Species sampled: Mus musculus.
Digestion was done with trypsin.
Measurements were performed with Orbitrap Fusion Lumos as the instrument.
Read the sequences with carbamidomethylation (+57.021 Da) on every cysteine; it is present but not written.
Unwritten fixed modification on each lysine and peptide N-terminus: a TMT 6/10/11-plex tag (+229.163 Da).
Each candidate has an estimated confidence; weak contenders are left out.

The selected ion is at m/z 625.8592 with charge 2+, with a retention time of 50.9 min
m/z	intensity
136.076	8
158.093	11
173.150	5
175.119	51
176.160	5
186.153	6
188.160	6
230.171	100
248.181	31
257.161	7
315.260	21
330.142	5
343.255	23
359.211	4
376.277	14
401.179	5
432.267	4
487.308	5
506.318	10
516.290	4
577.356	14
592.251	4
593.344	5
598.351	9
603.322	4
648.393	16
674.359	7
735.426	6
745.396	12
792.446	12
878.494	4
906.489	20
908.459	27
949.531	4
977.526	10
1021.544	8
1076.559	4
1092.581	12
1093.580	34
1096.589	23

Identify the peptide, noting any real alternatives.
LYAASGNAVR - firm, 99%

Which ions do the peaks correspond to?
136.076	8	imm Y
158.093	11	y1-17
173.150	5	?
175.119	51	y1
176.160	5	?
186.153	6	?
188.160	6	?
230.171	100	tag ion
248.181	31	?
257.161	7	y2-17
315.260	21	a1
330.142	5	internal ASGN
343.255	23	b1
359.211	4	?
376.277	14	?
401.179	5	?
432.267	4	?
487.308	5	?
506.318	10	b2
516.290	4	y5
577.356	14	b3
592.251	4	?
593.344	5	?
598.351	9	?
603.322	4	y6
648.393	16	b4
674.359	7	y7
735.426	6	b5
745.396	12	y8
792.446	12	b6
878.494	4	a7
906.489	20	b7
908.459	27	y9
949.531	4	a8
977.526	10	b8
1021.544	8	?
1076.559	4	?
1092.581	12	?
1093.580	34	?
1096.589	23	?

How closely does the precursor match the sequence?
Calculated m/z: 625.8564; error: +4.5 ppm.

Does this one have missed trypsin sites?
Missed sites: 0.